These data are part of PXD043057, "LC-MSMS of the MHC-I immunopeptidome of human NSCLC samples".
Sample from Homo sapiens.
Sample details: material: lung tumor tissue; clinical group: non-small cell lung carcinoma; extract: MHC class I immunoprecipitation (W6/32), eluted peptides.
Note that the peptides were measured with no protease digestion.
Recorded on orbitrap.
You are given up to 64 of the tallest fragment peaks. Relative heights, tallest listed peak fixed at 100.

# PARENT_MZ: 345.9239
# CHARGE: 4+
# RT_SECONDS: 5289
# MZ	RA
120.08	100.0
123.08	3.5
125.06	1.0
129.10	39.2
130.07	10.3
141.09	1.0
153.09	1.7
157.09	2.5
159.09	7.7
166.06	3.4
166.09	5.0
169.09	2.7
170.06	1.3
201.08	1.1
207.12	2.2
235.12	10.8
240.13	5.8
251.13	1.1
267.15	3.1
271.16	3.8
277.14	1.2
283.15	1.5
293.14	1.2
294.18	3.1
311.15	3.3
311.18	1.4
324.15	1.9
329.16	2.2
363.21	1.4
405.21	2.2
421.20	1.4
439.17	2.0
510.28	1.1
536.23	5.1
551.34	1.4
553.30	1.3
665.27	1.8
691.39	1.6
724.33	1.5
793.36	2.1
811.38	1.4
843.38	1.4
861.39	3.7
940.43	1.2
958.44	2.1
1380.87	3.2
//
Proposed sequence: FFKPHWDEKF, 99%
Modifications: none; Error: +0.2 ppm; Matched intensity: 62%; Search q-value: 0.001; Neutral mass: 1379.666 Da; Stretches of unproven order: F1-P4, W6-D7
Ions assigned:
166.09,y(1)+
294.18,y(2)+
724.33,y(5)+
861.39,y(6)+
958.44,b(7)+
405.21,y(3)-H2O+
843.38,y(6)-H2O+
940.43,b(7)-H2O+
267.15,a(2)+
207.12,int. PH-CO
235.12,int. PH
324.15,int. HW
363.21,int. KPH
421.20,int. PHW
439.17,int. HWD
510.28,int. FKPH
536.23,int. PHWD
665.27,int. PHWDE
793.36,int. PHWDEK
120.08,imm. F
159.09,imm. W